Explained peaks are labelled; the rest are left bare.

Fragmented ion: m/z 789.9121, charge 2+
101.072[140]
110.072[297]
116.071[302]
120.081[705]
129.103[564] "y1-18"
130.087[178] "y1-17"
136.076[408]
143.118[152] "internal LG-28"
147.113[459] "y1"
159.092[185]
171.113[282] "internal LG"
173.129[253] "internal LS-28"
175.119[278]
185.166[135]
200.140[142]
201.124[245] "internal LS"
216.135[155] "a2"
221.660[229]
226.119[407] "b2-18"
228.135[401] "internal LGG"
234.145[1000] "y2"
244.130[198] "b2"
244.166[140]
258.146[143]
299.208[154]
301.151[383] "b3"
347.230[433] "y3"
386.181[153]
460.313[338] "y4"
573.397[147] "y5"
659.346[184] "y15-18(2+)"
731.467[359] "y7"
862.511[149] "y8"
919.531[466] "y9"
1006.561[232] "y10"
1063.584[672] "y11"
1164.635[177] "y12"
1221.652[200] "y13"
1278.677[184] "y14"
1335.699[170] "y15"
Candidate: (carb)-SLGGGTGSGMGTLLLSK 0.50 / (carb)-SLGGGTGSGMGTLLISK 0.50
Leucine and isoleucine cannot be told apart here.

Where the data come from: The sample was sourced from Homo sapiens. Sample details: material: kidney tissue; method: LC-MS/MS, Q Exactive HF. The experiment used HCD for fragmentation.